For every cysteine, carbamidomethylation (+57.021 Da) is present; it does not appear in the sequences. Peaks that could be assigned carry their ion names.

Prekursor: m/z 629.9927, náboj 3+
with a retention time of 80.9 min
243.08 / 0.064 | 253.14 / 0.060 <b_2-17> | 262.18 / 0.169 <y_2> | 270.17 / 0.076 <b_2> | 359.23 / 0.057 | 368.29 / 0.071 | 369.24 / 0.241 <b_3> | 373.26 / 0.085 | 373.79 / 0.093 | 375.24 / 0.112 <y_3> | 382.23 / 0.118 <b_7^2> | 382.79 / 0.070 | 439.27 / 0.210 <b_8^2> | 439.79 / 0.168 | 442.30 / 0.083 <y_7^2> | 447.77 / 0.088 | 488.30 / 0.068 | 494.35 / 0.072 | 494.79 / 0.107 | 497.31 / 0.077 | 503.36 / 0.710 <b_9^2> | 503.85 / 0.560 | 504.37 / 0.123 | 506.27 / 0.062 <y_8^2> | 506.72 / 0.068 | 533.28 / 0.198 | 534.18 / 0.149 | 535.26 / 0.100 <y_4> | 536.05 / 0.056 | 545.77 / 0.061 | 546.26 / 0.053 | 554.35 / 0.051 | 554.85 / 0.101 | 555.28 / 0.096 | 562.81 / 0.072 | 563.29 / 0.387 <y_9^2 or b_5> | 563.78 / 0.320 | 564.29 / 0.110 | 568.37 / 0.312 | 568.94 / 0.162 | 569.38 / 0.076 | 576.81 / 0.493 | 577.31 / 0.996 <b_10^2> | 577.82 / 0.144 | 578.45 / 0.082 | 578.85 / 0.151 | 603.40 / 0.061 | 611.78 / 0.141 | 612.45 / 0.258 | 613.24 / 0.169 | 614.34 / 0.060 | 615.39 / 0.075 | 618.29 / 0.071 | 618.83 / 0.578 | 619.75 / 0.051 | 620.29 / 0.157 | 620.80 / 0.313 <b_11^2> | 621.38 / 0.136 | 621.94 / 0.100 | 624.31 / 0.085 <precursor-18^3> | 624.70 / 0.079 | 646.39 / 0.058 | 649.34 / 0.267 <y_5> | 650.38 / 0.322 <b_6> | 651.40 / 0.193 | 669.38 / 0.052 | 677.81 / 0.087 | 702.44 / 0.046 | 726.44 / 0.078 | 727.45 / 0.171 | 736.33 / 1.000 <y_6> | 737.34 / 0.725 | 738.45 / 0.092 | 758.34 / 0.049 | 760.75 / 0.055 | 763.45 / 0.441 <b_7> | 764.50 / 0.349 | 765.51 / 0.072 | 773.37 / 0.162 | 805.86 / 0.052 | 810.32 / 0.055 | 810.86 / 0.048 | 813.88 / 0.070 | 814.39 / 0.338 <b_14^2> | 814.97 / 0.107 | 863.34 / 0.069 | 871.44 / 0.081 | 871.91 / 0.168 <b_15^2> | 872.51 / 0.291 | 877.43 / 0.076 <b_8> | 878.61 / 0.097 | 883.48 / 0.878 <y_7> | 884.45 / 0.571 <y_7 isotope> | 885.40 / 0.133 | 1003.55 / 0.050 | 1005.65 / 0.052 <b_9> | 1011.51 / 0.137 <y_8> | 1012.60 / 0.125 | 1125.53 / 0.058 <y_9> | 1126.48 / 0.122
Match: LRVPPSINQFSNCLDK
Confidence: secure, 99%
Modifications: only the fixed ones
Formula: C82H134N24O25S
Calculated mass: 1886.9673 Da
Precursor error: -5.8 ppm
Protein: 60S ribosomal protein L7a (AB1Y20_004130, A0AB34J8A0)
Residues: 77-92
Precursor neutral mass: 1886.956 Da
Order not shown by the fragments: L1-R2, P4-S6

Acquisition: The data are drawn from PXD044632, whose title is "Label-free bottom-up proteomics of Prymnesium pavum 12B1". The sample was prepared from Prymnesium parvum. The sample: strain: 12B1; material: lyophilized cell pellet; extract: tryptic peptides (urea/SDS lysate). Digestion protease: trypsin. Instrument: Orbitrap Fusion, CID. MS2 resolution: low (0.5 m/z tolerance).